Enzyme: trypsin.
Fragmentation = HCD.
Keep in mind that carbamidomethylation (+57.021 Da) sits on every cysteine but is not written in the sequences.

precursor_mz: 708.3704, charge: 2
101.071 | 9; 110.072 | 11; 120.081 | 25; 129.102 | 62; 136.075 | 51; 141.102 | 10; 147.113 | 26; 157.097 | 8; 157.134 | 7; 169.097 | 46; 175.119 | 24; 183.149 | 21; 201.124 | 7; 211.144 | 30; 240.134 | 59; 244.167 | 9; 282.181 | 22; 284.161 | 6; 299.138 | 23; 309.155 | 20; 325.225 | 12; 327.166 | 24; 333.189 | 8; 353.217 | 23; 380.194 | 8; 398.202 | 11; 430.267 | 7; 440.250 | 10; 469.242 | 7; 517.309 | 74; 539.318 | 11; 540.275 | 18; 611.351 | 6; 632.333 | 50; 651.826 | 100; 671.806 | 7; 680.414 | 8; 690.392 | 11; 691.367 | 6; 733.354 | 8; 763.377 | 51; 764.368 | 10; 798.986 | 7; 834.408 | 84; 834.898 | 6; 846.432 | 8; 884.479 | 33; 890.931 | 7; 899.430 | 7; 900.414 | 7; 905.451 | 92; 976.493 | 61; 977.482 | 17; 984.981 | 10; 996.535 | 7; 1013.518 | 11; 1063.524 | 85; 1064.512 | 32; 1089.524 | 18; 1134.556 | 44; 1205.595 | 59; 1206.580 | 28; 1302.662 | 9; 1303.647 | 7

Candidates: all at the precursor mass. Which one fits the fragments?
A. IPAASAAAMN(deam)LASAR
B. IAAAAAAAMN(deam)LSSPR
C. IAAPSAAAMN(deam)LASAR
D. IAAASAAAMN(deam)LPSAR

(A)

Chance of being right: 0.99
Labelled peaks: 175.119: y1 +R, 333.189: y3 +SA, 517.309: y5 +LA, 632.333: y6 +N(deam), 763.377: y7 +M, 834.408: y8 +A, 905.451: y9 +A, 976.493: y10 +A, 1063.524: y11 +S, 1134.556: y12 +A, 1205.595: y13 +A, 651.826: y14 2+ +P, 211.144: b2 +IP, 282.181: b3 +A, 353.217: b4 +A, 440.250: b5 +S, 899.430: b10, 183.149: a2, 325.225: a4, 141.102: int PA-CO, 169.097: int PA, 240.134: int PAA, 327.166: int PAAS, 398.202: int PAASA, 469.242: int PAASAA